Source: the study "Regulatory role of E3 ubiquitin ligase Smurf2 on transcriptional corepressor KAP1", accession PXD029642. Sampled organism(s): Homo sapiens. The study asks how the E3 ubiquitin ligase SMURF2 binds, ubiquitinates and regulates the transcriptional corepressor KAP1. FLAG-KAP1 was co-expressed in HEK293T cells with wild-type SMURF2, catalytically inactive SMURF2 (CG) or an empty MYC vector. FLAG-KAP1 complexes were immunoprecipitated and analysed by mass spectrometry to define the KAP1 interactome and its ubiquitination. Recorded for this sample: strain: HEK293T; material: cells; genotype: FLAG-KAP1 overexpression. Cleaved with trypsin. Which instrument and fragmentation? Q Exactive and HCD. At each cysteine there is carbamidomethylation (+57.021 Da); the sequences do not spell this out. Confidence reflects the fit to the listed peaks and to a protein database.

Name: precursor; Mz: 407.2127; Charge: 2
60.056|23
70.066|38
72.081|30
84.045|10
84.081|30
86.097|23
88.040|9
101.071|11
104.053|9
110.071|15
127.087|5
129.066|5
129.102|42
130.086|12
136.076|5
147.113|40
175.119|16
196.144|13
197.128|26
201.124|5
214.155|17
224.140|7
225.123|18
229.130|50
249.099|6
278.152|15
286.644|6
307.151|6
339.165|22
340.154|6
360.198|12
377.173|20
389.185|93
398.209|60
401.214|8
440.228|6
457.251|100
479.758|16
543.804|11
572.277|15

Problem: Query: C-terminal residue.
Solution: The residue is arginine (R).

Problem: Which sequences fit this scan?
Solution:
1) QLDPGQR, highly likely

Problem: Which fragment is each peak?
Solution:
y4 457.25
p-H2O^2+ 398.21
y4^2+ 229.13
Imm-P 70.07
Imm-L/I 86.10
b3-H2O 339.17
b2-NH3 225.12
a2 214.16
y1 175.12
y5 572.28
y3 360.20
a1 101.07
Imm-Q-NH3 84.05
Imm-D 88.04
b2-H2O 224.14
b3-NH3 340.15
y4-NH3 440.23
y5^2+ 286.64

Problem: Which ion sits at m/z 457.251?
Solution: The peak at m/z 457.251 is the ion y4, which here means the last 4 residues (PGQR), charge 1+.

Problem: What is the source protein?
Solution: Zinc finger protein 184 (ZNF184, Q99676), residues 44 to 50.